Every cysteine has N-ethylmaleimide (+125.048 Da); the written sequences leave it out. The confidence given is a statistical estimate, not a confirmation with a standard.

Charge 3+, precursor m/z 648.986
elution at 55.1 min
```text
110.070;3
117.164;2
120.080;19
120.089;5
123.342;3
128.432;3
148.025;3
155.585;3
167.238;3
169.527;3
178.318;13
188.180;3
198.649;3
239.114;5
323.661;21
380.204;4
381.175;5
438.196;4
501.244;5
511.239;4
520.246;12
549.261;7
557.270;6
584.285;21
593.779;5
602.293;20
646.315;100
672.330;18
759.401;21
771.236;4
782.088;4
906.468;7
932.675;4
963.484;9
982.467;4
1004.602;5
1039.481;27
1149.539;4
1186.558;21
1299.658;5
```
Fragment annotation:
mz,ion
549.261,y5+
646.315,y6+ +P
323.661,y6++
759.401,y7+ +L
380.204,y7++
906.468,y8+ +F
963.484,y9+ +G
1149.539,y11+ +GE
672.330,y13++ +PP
239.114,b2+ +HT
501.244,b4+ +YV
602.293,b5+ +T
982.467,b9+
1039.481,b10+ +G
520.246,b10++
1186.558,b11+ +F
593.779,b11++
584.285,b5-H2O+
511.239,b10-H2O++
381.175,PPGE internal
438.196,PPGEG internal
110.070,immonium H
120.080,immonium F
Ranked matches:
1. HTYVTPPGEGFLPSDTAR | 0.99
Mods: none
Molecular formula: C87H129N23O28
Calculated monoisotopic mass: 1943.9377 Da
Share of listed intensity explained: 83%
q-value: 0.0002
Stretches of unproven order: H1-T2, Y3-V4, G8-E9, S14-R18

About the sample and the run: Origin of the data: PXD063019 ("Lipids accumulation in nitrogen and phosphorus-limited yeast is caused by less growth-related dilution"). The study covers Yarrowia lipolytica and Rhodotorula toruloides. Cryomilled cells lysed in SDS, reduced, NEM-alkylated, methanol-chloroform precipitated, UPS2 spiked, LysC/trypsin digested, medium-pH reverse-phase fractionated into 24 fractions; label-free DDA on nLC-1200 with Orbitrap Fusion Lumos, 90-min gradient. Conditions of this sample: strain: IFO0880; material: cells; method: label-free data-dependent acquisition, Orbitrap Fusion Lumos. The sample was digested using trypsin. Ion dissociation was performed by HCD.